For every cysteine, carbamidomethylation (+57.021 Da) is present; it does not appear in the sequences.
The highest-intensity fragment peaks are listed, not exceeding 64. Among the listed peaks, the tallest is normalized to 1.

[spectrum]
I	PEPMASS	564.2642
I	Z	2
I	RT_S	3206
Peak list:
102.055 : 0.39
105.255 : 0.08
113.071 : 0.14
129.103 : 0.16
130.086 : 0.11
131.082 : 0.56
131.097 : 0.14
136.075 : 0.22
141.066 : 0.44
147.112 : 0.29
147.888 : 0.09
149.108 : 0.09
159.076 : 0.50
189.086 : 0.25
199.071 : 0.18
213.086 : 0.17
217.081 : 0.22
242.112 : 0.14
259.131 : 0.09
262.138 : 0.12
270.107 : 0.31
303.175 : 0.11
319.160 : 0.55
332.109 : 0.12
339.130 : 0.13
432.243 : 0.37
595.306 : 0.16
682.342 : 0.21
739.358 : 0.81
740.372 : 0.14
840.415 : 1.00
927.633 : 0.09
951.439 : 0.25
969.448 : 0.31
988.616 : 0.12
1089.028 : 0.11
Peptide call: ASETGSYLGDK
Confidence in the match: very high
Matched intensity: 81%
Protein: Uncharacterized protein (LOC112289950, A9SU25)
Residues: 95-105
Organism: Physcomitrium patens
Neutral mass: 1126.514 Da
Order not fixed by the main ion series: A1-S2
Identified fragments:
m/z 102.055: imm(E)
m/z 129.103: y1-H2O
m/z 130.086: y1-NH3
m/z 131.082: a2
m/z 136.075: imm(Y)
m/z 141.066: b2-H2O
m/z 147.112: y1
m/z 159.076: b2
m/z 189.086: internal SE-CO
m/z 199.071: internal SE-H2O
m/z 217.081: internal SE
m/z 262.138: y2
m/z 270.107: b3-H2O
m/z 319.160: y3
m/z 432.243: y4
m/z 595.306: y5
m/z 682.342: y6
m/z 739.358: y7
m/z 840.415: y8
m/z 951.439: y9-H2O
m/z 969.448: y9

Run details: This one is from Physcomitrium patens. The sample was digested using trypsin. Fragmentation by HCD; spectra measured on Q Exactive.